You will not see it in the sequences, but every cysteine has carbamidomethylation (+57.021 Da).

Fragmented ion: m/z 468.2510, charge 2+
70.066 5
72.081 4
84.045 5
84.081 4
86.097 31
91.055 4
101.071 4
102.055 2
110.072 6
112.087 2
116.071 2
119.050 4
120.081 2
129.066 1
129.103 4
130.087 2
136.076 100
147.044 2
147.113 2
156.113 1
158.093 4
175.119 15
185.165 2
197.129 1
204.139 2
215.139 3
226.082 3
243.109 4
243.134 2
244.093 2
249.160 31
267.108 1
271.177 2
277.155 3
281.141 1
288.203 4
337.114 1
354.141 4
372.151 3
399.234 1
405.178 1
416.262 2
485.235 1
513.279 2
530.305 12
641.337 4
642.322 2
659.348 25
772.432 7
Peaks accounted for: y(1) +R = 175.119 | y(2) +I = 288.203 | y(3) +Q = 416.262 | y(4) +N = 530.305 | y(5) +E = 659.348 | y(6) +L = 772.432 | b(2) +YL = 277.155 | y(1)-NH3 = 158.093 | y(2)-NH3 = 271.177 | y(3)-NH3 = 399.234 | y(4)-NH3 = 513.279 | y(5)-H2O = 641.337 | y(5)-NH3 = 642.322 | a(2) = 249.160 | int LE-CO = 215.139 | int EN-H2O = 226.082 | int NQ = 243.109 | int LE = 243.134 | int EN = 244.093 | int ENQ-H2O = 354.141 | int ENQ = 372.151 | int LENQ = 485.235 | Imm-E-H2O = 84.045 | Imm-L/I = 86.097 | Imm-Q = 101.071 | Imm-E = 102.055 | Imm-R-NH3 = 112.087 | Imm-Y = 136.076
Proposed peptides:
* YLENQIR - 99%
PTMs: none | Molecular formula: C41H66N12O13 | Theoretical neutral mass: 934.4872 Da | Protein match: GTPase Der (der, P64059) | Precursor neutral mass: 934.487 Da

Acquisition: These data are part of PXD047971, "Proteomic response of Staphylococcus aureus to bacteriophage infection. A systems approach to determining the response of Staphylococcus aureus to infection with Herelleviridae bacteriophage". The sample was sourced from Staphylococcus aureus. The proteins were cleaved with trypsin. Acquisition instrument: Q Exactive HF.